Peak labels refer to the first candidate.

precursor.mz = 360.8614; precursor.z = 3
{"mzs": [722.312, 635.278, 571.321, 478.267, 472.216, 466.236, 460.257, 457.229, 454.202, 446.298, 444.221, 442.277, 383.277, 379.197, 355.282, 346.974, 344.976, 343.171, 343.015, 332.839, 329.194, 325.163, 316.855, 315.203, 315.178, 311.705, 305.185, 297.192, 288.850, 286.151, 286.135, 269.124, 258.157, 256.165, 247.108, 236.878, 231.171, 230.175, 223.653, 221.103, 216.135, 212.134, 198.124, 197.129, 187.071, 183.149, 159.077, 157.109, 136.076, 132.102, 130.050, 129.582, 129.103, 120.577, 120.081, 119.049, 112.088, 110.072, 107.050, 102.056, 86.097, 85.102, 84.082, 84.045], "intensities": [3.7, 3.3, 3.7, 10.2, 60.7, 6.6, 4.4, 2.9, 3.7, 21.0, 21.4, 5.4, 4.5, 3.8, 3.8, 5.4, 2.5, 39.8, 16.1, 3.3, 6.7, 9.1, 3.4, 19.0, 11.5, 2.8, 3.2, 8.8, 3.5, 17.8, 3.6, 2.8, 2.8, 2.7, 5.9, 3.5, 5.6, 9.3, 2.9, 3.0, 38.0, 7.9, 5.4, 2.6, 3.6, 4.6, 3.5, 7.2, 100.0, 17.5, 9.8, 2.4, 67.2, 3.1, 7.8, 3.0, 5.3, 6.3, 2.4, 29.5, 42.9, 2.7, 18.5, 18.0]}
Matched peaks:
- E-H2O immonium, 84.045
- K-NH3 immonium, 84.082
- L/I immonium, 86.097
- E immonium, 102.056
- R-NH3 immonium, 112.088
- y(1), 132.102
- Y immonium, 136.076
- int EG-CO, 159.077
- int EG, 187.071
- int SK-H2O, 198.124
- int SK, 216.135
- y(4)^2, 223.653
- y(2), 231.171
- a(2), 258.157
- b(2)-NH3, 269.124
- b(2), 286.151
- int SKV-H2O, 297.192
- y(5)^2, 305.185
- a(3), 315.178
- int SKV, 315.203
- b(3)-H2O, 325.163
- b(3), 343.171
- int YSK, 379.197
- a(4), 444.221
- y(4), 446.298
- b(4)-H2O, 454.202
- b(8)-H2O^2, 466.236
- b(4), 472.216
- int YSKV, 478.267
- b(5), 635.278
- b(6), 722.312
Interpretation: REGEYSKVL
Confidence: near certain, 99%
PTMs: none; Elemental formula: C47H77N13O16; Theoretical neutral mass: 1079.5611 Da; Protein match: Large ribosomal subunit protein uL14m (MRPL14, Q6P1L8); Observed mass: 1079.562 Da; Stretches of unproven order: R1-E2

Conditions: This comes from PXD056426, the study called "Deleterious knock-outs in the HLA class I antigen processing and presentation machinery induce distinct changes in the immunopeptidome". The sample was taken from Homo sapiens. Sample conditions: strain: HAP1; material: cultured cells; extract: HLA class I immunopeptides (W6/32 immunoprecipitation). Measurement was carried out with no protease digestion. Run on Q Exactive HF, fragmented with HCD.